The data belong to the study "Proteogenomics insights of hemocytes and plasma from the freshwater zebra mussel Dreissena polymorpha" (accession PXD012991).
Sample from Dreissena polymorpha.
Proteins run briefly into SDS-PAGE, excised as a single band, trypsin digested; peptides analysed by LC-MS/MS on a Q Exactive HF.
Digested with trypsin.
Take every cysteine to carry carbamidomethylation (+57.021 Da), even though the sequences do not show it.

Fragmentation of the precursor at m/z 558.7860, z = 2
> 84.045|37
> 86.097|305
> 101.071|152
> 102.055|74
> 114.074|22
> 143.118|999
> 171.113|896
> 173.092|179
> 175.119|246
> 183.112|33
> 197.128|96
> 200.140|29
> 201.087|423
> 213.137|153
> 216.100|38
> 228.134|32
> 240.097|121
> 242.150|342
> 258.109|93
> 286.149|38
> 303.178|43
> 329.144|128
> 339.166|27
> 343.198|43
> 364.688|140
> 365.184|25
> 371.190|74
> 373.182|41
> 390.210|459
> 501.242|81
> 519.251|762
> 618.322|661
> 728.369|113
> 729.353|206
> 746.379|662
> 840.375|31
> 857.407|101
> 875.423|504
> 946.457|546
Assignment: GLAEQVESQR 99%
Calculated monoisotopic mass: 1115.5571 Da
Precursor mass error: +0.3 ppm
Intensity explained: 96%
Bond coverage: 8 of 9
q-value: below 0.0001
Protein match: Myosin motor domain-containing protein (DPMN_026642, A0A9D4RDQ0)
Protein's organism: Dreissena polymorpha
Peak labels:
a2	143.12
b2	171.11
y4	519.25
y6	746.38
y5	618.32
y8	946.46
y7	875.42
y3	390.21
internal-AE	201.09
b3	242.15
immonium L/I	86.10
y1	175.12
y6-NH3	729.35
internal-AE-CO	173.09
immonium Q	101.07
y6-H2O 2+	364.69
internal-AEQ	329.14
internal-EQ-H2O	240.10
y6-H2O	728.37
y7-H2O	857.41
internal-EQ	258.11
y4-H2O	501.24
b4	371.19
immonium E	102.06
y2	303.18
a4	343.20
y3-NH3	373.18
y2-NH3	286.15
internal-SQ	216.10
immonium E-H2O	84.05
internal-QV	228.13
internal-QV-CO	200.14
y6-NH3 2+	365.18